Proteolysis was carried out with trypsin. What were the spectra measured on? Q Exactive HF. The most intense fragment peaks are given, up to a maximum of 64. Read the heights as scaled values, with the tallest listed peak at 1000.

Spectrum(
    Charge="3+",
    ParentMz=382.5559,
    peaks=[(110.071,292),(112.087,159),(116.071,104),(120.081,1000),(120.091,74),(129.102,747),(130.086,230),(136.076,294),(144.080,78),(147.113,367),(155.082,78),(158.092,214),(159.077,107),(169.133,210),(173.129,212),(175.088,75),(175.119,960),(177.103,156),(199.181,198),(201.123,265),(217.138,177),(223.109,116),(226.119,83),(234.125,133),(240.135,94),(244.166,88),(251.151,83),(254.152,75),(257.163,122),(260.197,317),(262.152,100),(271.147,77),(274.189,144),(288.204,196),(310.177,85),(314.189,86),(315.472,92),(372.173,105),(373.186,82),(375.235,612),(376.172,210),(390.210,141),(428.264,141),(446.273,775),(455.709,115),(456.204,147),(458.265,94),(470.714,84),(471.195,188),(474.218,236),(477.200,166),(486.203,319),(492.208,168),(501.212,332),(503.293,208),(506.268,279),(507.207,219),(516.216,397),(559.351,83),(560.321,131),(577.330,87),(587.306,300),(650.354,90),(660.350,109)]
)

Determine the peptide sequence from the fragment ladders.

Precursor (3+) at m/z 382.5559: neutral mass 1144.646 Da.

y series read C-terminus first; origin at water plus a proton (19.018):
y1 175.119: +156.101 = R
y2 274.189: +99.070 = V
y3 375.235: +101.046 = T
y4 446.273: +71.038 = A
y5 559.351: +113.078 = L/I
Subtracting the last y ion from MH+: 586.30 = an unresolved gap

b ions read from the N-terminal end; the starting point is a proton (1.007):
b? 474.218: +473.211 = an unresolved gap
b? 587.306: +113.088 = L/I

Reading, N- to C-terminus: [473.211]LLATVR (unresolved stretches are given as masses). L stands for leucine or isoleucine, which have the same mass.

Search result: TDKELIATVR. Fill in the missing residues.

Gap 473.211 -> TDKE (473.212)
Calculated mass 1144.645 Da; observed 1144.646 Da.

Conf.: very high, 99%
Peak labels: y(1) +R = 175.119 | y(2) +V = 274.189 | y(3) +T = 375.235 | y(4) +A = 446.273 | y(5) +I = 559.351 | b(4) = 474.218 | b(5) +L = 587.306 | y(1)-NH3 = 158.092 | y(2)-NH3 = 257.163 | y(4)-H2O = 428.264 | b(4)-H2O = 456.204 | Imm-R-NH3 = 112.087